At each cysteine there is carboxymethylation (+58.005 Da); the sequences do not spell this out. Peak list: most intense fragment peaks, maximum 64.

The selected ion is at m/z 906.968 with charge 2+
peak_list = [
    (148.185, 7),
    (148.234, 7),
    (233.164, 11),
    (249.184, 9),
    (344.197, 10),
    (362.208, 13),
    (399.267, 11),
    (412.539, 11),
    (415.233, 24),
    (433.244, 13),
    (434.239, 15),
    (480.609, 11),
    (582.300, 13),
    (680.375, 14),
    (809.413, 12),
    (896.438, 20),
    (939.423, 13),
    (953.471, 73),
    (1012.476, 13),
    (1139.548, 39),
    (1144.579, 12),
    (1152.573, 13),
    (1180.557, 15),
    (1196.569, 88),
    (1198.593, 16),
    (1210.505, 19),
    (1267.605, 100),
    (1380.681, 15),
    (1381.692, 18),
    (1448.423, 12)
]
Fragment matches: 434.239 [y4] | 680.375 [y6 +VF] | 809.413 [y7 +E] | 896.438 [y8 +S] | 953.471 [y9 +G] | 1139.548 [y10 +W] | 1196.569 [y11 +G] | 1267.605 [y12 +A] | 1380.681 [y13 +I] | 362.208 [b3 +LFT] | 433.244 [b4 +A] | 344.197 [b3-18] | 415.233 [b4-18] | 233.164 [a2] | 1381.692 [y13 M+1]
ID: LFTAIAGWGSEVFTTGR - 99%
Elemental formula: C84H125N21O24
Intensity explained: 72%
Bond coverage: 10 of 16
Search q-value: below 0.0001
Protein match: Aquaporin-3 (AQP3, A9Y006)
Neutral mass: 1811.921 Da
Residues the ladder does not order: L1-T3, V12-F13, T14-R17

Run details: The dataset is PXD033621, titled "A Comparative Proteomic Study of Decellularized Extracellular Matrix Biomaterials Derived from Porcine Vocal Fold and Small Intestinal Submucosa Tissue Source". Sample: Sus scrofa. Conditions of this sample: material: vocal fold; treatment: native (not decellularized). Cleaved with trypsin. What were the spectra measured on? Orbitrap Fusion.